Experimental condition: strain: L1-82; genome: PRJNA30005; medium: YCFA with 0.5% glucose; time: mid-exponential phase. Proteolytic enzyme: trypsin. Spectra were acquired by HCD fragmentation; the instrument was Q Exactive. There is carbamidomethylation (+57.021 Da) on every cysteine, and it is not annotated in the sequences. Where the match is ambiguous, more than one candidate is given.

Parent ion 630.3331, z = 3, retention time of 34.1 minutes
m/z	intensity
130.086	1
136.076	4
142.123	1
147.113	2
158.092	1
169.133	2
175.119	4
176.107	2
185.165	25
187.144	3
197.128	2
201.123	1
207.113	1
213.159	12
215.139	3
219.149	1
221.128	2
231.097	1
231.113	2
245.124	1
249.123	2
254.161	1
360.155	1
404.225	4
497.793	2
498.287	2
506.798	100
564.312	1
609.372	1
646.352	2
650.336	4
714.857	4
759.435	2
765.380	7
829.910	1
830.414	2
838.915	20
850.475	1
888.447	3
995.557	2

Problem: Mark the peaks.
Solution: y1-NH3 158.09 | y1 175.12 | a2 185.17 | b2 213.16 | int. FT-CO 221.13 | int. TE 231.10 | int. FT-H2O 231.11 | y2-NH3 245.12 | int. FT 249.12 | int. PR 254.16 | y4 404.23 | y9-H2O 2+ 497.79 | y9-NH3 2+ 498.29 | y9 2+ 506.80 | y10 2+ 564.31 | int. PRILE 609.37 | y6 646.35 | y12 2+ 650.34 | y13 2+ 714.86 | y7 759.44 | y14 2+ 765.38 | y15-H2O 2+ 829.91 | y15-H2O 2+ isotope 830.41 | y15 2+ 838.92 | y16 2+ 888.45 | y9-NH3 995.56

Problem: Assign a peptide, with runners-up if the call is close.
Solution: IVFTEGDDPRILEAASR
Chance of being right: 99%